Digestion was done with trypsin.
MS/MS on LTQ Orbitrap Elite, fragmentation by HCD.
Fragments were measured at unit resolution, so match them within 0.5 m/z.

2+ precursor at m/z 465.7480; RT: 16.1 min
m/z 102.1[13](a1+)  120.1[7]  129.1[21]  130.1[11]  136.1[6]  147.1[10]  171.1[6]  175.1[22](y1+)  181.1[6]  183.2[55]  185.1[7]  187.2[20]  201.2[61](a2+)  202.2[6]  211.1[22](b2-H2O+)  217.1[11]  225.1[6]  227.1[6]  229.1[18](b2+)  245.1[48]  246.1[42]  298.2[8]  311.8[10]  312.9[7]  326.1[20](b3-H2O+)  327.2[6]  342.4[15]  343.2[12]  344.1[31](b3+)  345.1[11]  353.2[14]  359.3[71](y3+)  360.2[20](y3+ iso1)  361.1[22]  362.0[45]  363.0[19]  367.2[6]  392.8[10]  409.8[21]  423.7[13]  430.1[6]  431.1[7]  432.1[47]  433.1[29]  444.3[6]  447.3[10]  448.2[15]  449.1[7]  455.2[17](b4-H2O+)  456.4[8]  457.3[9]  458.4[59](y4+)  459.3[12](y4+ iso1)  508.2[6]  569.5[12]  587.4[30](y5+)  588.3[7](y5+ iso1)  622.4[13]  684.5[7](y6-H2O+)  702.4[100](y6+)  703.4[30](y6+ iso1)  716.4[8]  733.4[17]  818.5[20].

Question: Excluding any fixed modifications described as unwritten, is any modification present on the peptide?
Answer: No, nothing to report.

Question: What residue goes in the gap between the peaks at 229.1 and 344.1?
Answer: A difference of 115.0 is observed; it matches aspartate (D), residue mass 115.0.

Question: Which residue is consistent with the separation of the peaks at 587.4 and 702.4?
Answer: Delta = 115.0; match: aspartate (D) (residue mass 115.0).

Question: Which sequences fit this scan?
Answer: EVDEVIAR
Confidence: confident

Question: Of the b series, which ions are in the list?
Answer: b2 and b3.

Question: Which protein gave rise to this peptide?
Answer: Trigger factor (tig, Q72CE9, Nitratidesulfovibrio vulgaris), residues 136 to 143.